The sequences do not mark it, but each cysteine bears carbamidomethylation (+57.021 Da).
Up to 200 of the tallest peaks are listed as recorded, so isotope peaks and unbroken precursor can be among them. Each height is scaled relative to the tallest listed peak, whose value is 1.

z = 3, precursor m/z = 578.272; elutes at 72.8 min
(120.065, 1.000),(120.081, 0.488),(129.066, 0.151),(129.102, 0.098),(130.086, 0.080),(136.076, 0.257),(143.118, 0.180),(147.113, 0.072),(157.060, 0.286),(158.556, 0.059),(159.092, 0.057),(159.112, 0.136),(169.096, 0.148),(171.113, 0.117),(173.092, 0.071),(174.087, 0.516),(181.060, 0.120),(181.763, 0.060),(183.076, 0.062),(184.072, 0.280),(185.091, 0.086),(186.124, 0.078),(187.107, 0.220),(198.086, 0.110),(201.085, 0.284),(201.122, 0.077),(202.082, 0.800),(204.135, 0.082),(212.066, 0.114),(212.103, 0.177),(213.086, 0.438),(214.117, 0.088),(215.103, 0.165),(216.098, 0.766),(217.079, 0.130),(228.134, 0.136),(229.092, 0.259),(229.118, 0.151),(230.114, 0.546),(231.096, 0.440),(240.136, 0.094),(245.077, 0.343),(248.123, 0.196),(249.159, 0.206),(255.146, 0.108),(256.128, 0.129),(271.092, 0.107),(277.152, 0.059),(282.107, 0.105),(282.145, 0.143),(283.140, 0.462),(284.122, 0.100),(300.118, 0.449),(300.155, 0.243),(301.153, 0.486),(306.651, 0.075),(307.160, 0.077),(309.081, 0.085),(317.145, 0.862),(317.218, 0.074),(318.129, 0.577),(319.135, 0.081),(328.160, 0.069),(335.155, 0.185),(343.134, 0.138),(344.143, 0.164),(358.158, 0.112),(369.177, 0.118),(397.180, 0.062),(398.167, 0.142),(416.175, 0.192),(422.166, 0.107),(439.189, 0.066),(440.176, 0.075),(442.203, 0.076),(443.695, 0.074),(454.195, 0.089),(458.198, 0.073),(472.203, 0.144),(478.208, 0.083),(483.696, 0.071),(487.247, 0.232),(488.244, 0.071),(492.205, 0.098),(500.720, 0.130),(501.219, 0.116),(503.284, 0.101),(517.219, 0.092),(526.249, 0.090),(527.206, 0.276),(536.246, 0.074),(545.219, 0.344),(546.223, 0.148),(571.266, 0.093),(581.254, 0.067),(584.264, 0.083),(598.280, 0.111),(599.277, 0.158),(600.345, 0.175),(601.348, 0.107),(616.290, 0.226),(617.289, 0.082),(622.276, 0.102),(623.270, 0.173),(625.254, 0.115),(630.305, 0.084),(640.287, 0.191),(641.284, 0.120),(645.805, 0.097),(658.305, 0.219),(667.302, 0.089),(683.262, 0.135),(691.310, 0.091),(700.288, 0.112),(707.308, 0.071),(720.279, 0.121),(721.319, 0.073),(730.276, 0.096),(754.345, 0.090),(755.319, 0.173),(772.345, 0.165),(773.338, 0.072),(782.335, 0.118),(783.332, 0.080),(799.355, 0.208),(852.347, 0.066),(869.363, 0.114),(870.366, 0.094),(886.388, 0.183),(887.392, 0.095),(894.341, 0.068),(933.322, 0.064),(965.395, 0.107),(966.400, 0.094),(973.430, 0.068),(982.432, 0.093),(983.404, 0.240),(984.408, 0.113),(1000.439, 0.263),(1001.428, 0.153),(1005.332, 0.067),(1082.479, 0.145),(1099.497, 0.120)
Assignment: NSVDELNNNVEAVSQT
Confidence in the match: 99%
PTMs: none | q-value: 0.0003 | From protein: Fibrinogen beta chain (FGB, P02675) | Position in protein: 125-140 | Residues whose order the peaks leave open: N1-S2, E11-V13
Interpreted peaks: 120.065 y1, 317.145 y3-H2O, 202.082 b2, 216.098 int SQ, 318.129 y3-NH3, 230.114 y2-H2O, 174.087 a2, 301.153 b3, 283.140 b3-H2O, 231.096 y2-NH3, 545.219 b5, 245.077 int DE, 201.085 int EA, 184.072 b2-H2O, 527.206 b5-H2O, 1000.439 b9, 229.092 int NN, 300.155 int VEA, 983.404 b9-NH3, 487.247 y5-H2O, 616.290 y6-H2O, 187.107 int SV, 658.305 b6, 248.123 y2, 416.175 b4, 640.287 b6-H2O, 335.155 y3, 886.388 b8, 143.118 int AV-CO, 755.319 b7-NH3, 772.345 b7, 215.103 int VD, 344.143 int VDE, 229.118 int VE, 169.096 int SV-H2O, 546.223 b5 isotope, 1082.479 b10-NH3, 472.203 int DELN, 282.145 int VEA-H2O, 398.167 b4-H2O, 343.134 int NNN, 228.134 int LN, 159.112 int SV-CO, 217.079 int DE-CO, 1099.497 b10, 171.113 int AV, 869.363 b8-NH3, 984.408 b9-NH3 isotope, 358.158 int DEL, 198.086 int SQ-H2O, 284.122 b3-NH3, 887.392 b8 isotope, 870.366 b8-NH3 isotope, 214.117 int NV, 630.305 a6, 617.289 y6-H2O isotope, 319.135 y3-NH3 isotope, 186.124 int NV-CO, 201.122 int VE-CO, 442.203 int NNNV, 173.092 int EA-CO, 328.160 int NNV, 183.076 int EA-H2O

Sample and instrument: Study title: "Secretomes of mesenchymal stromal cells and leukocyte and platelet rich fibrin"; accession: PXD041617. organism=Homo sapiens. Digestion enzyme: trypsin. Acquired on LTQ Orbitrap Elite with HCD.